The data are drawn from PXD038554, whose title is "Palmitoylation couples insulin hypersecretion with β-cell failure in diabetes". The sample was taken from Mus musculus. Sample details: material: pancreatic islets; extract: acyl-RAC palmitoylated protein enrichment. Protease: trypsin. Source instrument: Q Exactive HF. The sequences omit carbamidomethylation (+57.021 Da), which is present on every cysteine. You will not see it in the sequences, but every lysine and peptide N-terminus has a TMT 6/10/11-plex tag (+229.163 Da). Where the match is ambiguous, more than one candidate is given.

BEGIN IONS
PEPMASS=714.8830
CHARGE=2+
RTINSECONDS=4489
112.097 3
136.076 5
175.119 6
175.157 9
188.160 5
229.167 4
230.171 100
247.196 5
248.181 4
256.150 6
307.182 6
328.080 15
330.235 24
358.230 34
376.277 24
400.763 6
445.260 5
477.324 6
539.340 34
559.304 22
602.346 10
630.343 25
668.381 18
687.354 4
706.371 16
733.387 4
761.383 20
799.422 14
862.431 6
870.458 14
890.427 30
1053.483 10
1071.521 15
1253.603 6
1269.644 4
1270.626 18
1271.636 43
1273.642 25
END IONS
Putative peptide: QSNAMEYK
Reliability: almost certain
Could also be: none found
Mods: only the fixed ones | Molecular formula: C56[13C]8H103N13[15N]2O19S | Calculated mass: 1427.7484 Da | Bond coverage: 7 of 7 | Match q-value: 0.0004 | Protein match: Calnexin (Canx, P35564) | Position in protein: 509-516 | Neutral mass: 1427.751 Da | Stretches of unproven order: none
Fragment ions: 376.28 is y1 | 539.34 is y2 | 668.38 is y3 | 799.42 is y4 | 870.46 is y5 | 1071.52 is y7 | 358.23 is b1 | 445.26 is b2 | 559.30 is b3 | 630.34 is b4 | 761.38 is b5 | 890.43 is b6 | 1053.48 is b7 | 330.24 is a1 | 602.35 is a4 | 733.39 is a5 | 862.43 is a6 | 706.37 is p-NH3²⁺ | 136.08 is immonium Y | 230.17 is tag ion